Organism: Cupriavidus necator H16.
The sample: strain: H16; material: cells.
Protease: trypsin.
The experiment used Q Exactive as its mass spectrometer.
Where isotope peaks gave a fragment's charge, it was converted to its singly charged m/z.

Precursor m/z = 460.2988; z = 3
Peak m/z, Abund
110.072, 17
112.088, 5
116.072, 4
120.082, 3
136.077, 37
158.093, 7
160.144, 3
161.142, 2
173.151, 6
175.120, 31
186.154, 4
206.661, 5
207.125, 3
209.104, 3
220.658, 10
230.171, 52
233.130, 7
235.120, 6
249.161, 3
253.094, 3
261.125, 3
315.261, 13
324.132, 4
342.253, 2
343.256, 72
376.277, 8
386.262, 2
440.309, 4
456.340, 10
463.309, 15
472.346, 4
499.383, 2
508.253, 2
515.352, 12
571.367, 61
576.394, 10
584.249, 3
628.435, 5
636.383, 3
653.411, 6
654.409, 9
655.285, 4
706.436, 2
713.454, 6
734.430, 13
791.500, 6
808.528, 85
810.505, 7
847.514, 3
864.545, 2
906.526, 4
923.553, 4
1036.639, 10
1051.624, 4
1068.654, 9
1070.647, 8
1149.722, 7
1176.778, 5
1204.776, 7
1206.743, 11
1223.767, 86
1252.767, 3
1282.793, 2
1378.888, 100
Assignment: (+229.16)-LLDYLK(+229.16)R
How sure: high
Chemical formula: C59[13C]8H113N13[15N]2O15; Precursor error: -0.3 ppm; Explained intensity: 64%; Cleavages seen: 6 of 6; Organism: Cupriavidus necator; Order not shown by the fragments: none
Peaks accounted for:
112.09	Imm-R-17
136.08	Imm-Y
158.09	y1-17
175.12	y1
230.17	intact tag
315.26	a1
343.26	b1
456.34	b2
515.35	y2-17
571.37	b3
628.44	y3-17
706.44	a4
734.43	b4
791.50	y4-17
808.53	y4
847.51	b5
906.53	y5-17
923.55	y5
1036.64	y6
1176.78	a6
1204.78	b6
1378.89	precursor